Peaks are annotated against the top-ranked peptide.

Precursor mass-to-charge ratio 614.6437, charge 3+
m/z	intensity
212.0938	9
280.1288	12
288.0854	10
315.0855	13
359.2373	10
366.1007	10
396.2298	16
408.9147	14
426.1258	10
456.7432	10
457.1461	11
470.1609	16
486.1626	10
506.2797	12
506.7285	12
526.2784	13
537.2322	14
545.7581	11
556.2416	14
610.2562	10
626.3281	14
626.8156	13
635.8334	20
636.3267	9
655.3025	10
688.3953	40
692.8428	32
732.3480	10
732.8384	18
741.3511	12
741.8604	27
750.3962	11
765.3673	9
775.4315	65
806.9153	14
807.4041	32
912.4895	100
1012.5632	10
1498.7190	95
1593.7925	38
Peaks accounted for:
| m/z | ion |
|---|---|
| 359.2373 | y_3 |
| 688.3953 | y_6 |
| 775.4315 | y_7 |
| 912.4895 | y_8 |
| 456.7432 | y_8++ |
| 506.2797 | y_9++ |
| 692.8428 | y_13++ |
| 1498.7190 | y_14 |
| 626.3281 | y_12-H2O++ |
| 626.8156 | y_12-NH3++ |
| 741.3511 | y_14-NH3++ |
| 1593.7925 | y_15-H2O |
| 556.2416 | b_5-NH3 |
Candidates:
#1 MVLNDGNSVHSSIEALR | strong
Modified residues: none | Monoisotopic mass: 1840.9101 Da | Precursor error: -0.5 ppm | Intensity explained: 56% | Backbone bonds with an ion: 7 of 16 | Source protein: Uncharacterized LOC116054692 (LOC116054692, A0A8C9Y2M6) | Measured neutral mass: 1840.909 Da

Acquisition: The digestion used trypsin. Tandem mass spectra were obtained on timsTOF Pro.